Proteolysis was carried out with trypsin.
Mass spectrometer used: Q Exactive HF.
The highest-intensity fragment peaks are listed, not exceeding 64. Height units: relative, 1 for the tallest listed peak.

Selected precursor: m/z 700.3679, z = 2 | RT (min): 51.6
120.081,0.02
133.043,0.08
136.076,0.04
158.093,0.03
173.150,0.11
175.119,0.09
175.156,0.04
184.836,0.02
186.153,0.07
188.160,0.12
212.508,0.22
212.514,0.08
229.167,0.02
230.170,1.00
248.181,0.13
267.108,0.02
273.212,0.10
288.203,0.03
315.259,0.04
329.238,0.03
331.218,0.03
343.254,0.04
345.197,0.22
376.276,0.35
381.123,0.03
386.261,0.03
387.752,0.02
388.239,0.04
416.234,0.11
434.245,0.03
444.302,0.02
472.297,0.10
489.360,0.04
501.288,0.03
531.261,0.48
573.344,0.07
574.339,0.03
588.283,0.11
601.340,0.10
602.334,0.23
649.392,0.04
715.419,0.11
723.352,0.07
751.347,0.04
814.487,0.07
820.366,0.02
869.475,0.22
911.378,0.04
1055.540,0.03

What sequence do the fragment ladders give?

The uncharged mass of the precursor at m/z 700.3679 (2+) is 1398.721 Da.

y ions in order from the C-terminus, measured from water plus a proton (19.018):
y1 376.276: +357.258 = K(+229.16)
y2 489.360: +113.084 = L/I
y3 649.392: +160.032 = C(+57.02)
y5 869.475: +220.083 = possibly G + Y
y ion 1055.540: +186.065 = possibly W, or A + D, or E + G
From the last y ion to the intact peptide (MH+): 344.19 = D with the terminal +229.16

Here is the b series, read from the N-terminus and starting from a proton (1.007):
b1 345.197: +344.190 = D with the terminal +229.16
b2 416.234: +71.037 = A
b3 531.261: +115.027 = perhaps D
b4 588.283: +57.022 = G
b5 751.347: +163.064 = Y
b6 911.378: +160.031 = C(+57.02)
Gap from the last b ion to MH+ - H2O: 470.34 = possibly K(+229.16) + L/I

From these steps alone: (tmt)-DA{115.027}GYC(cam)LK(tmt). I and L are not distinguished.

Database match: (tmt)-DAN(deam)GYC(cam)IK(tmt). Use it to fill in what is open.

The gap of 115.027 is N(deam), calculated 115.027.
Calculated mass 1398.722 Da; observed 1398.721 Da.

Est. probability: 99%
Interpreted peaks:
133.043	immonium C(cam)
136.076	immonium Y
230.170	intact tag
345.197	b1
376.276	y1
381.123	internal GYC(cam)
388.239	a2
416.234	b2
489.360	y2
531.261	b3
588.283	b4
649.392	y3
723.352	a5
751.347	b5
869.475	y5
911.378	b6
1055.540	y7